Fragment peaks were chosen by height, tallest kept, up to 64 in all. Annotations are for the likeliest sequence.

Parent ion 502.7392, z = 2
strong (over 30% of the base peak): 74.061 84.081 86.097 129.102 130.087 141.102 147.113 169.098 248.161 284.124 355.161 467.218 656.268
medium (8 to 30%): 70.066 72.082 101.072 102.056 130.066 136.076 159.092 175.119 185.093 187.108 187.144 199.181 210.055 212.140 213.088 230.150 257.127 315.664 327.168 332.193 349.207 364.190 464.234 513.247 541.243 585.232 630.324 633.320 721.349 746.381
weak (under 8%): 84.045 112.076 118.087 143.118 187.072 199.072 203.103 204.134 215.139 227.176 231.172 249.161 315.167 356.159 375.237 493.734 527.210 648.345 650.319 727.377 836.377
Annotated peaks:
147.11 → y1 +K
248.16 → y2 +T
349.21 → y3 +T
464.23 → y4 +D
650.32 → y5 +W
721.35 → y6 +A
836.38 → y7 +D
169.10 → b2 +[+26.0157]-AA
284.12 → b3 +D
355.16 → b4 +A
541.24 → b5 +W
656.27 → b6 +D
129.10 → y1-H2O
130.09 → y1-NH3
230.15 → y2-H2O
70.07 → a1
141.10 → a2
327.17 → a4
513.25 → a5
493.73 → p-H2O^2
185.09 → TT-H2O internal
187.07 → AD internal
203.10 → TT internal
74.06 → immonium T
84.08 → immonium K-NH3
159.09 → immonium W
Interpretation: [+26.0157]-AADAWDTTK 90%
PTMs: an acetaldehyde adduct on the N-terminus; Theoretical neutral mass: 1003.4611 Da; Precursor mass error: +2.8 ppm; Intensity explained: 64%; Source protein: Plant Late Embryo Abundant (LEA) related (lea-1, H2FLL1); Protein positions: 602-610; Order taken from the database: A1-A2

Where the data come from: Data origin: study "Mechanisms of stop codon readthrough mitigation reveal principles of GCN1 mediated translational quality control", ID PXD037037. The study's record names Caenorhabditis elegans and Homo sapiens. Digestion was done with trypsin. MS/MS on Q Exactive HF, fragmentation by HCD.